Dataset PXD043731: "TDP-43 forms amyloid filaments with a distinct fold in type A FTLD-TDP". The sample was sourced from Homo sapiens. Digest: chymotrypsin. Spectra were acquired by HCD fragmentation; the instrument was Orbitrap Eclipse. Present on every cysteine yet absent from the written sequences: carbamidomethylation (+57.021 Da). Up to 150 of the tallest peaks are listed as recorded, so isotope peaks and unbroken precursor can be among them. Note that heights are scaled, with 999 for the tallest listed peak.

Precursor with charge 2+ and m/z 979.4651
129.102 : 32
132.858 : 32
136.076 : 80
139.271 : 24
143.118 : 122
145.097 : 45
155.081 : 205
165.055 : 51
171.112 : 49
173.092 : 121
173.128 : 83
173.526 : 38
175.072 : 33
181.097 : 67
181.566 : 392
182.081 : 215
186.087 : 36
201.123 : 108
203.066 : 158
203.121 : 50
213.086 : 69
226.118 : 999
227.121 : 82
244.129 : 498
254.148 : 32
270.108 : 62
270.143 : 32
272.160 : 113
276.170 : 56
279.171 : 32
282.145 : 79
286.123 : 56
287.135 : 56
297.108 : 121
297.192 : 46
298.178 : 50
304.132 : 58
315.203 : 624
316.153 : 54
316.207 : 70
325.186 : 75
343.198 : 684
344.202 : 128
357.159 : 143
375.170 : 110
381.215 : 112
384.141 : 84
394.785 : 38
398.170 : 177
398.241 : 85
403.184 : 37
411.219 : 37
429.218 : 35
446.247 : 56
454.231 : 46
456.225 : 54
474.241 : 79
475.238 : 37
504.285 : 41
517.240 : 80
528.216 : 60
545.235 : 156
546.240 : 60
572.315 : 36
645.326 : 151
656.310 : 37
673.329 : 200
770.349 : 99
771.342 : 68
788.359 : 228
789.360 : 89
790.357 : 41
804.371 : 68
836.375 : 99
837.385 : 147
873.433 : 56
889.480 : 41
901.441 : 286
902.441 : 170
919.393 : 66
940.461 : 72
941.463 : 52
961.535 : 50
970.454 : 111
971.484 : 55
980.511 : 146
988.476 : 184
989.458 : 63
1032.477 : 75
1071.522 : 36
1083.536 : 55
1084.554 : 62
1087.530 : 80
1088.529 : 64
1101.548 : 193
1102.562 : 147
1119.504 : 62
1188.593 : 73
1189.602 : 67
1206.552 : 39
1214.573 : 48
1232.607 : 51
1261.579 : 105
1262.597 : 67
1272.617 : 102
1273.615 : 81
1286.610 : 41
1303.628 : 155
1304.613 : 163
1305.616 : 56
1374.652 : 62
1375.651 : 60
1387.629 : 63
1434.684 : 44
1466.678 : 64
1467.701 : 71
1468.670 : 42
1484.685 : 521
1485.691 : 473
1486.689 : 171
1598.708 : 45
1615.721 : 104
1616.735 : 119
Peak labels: immonium Y (136.076) | a2 (145.097) | b2-H2O (155.081) | b2 (173.092) | y1 (182.081) | b3-H2O (226.118) | b3-H2O isotope (227.121) | b3 (244.129) | internal TAV-H2O (254.148) | internal PDG (270.108) | internal TAV (272.160) | y2 (297.108) | a4 (315.203) | internal DIS (316.153) | a4 isotope (316.207) | b4-H2O (325.186) | b4 (343.198) | b4 isotope (344.202) | y3 (384.141) | internal PDGQ (398.170) | internal SLSD (403.184) | b5-H2O (456.225) | b5 (474.241) | internal FKDI (504.285) | internal PDGQF (545.235) | internal PDGQF isotope (546.240) | internal PDGQFK (673.329) | y8 (940.461) | y8 isotope (941.463) | precursor-H2O++ (970.454) | y9 (1087.530) | y9 isotope (1088.529) | b12 (1261.579) | y11 (1272.617) | y11 isotope (1273.615) | b13 (1374.652) | b13 isotope (1375.651) | y12 (1387.629) | y13-H2O (1466.678) | y13 (1484.685) | y13 isotope (1485.691) | y13 2nd isotope (1486.689) | y14-NH3 (1598.708) | y14 (1615.721) | y14 isotope (1616.735)
Proposed sequence: ATAVMPDGQFKDISLSDY, probability 0.99
Formula: C86H132N20O30S
Mass error: +0.9 ppm
Bonds covered: 13 of 17
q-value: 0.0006
Neutral mass: 1956.916 Da
Specificity: one end was not made by the enzyme